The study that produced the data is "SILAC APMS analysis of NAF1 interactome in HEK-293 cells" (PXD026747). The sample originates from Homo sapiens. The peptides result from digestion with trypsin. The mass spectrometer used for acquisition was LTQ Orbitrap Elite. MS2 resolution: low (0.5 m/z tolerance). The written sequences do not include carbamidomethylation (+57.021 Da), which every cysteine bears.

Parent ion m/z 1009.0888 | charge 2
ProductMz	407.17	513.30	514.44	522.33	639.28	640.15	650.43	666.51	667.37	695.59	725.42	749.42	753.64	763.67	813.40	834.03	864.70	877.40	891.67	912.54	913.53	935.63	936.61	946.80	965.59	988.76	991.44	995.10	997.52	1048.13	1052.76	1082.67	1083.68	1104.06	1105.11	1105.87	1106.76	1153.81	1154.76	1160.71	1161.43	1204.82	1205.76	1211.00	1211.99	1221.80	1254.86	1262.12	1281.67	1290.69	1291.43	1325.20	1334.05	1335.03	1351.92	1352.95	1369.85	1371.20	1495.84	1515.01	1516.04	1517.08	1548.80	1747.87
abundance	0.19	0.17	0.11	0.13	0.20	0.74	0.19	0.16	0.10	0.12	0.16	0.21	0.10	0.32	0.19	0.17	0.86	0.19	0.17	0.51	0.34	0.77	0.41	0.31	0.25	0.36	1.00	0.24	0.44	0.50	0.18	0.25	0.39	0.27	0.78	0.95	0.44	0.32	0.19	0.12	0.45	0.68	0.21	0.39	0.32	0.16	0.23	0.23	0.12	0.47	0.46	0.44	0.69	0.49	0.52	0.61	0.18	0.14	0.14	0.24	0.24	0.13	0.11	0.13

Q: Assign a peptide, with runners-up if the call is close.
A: LK[+4.0251]QEYFVVAATLQDIIR[+6.0201]
Confidence: confident

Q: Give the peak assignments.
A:
- 407.17: y3+ +IIR[+6.0201]
- 522.33: y4+ +D
- 650.43: y5+ +Q
- 763.67: y6+ +L
- 864.70: y7+ +T
- 935.63: y8+ +A
- 1105.87: y10+ +VA
- 1204.82: y11+ +V
- 1351.92: y12+ +F
- 1515.01: y13+ +Y
- 666.51: b5+
- 813.40: b6+ +F
- 912.54: b7+ +V
- 1082.67: b9+ +VA
- 1153.81: b10+ +A
- 1254.86: b11+ +T
- 1495.84: b13+ +LQ
- 913.53: b7+ isotope
- 936.61: y8+ isotope
- 1106.76: y10+ isotope
- 1154.76: b10+ isotope
- 1205.76: y11+ isotope
- 1516.04: y13+ isotope

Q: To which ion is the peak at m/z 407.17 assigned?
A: Assignment for m/z 407.17: y3+, i.e. the last 3 residues (IIR), charge 1+.

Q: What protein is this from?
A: Glycogen phosphorylase, brain form (PYGB, P11216), residues 294 to 310; it is shared, with other genes numbering 3.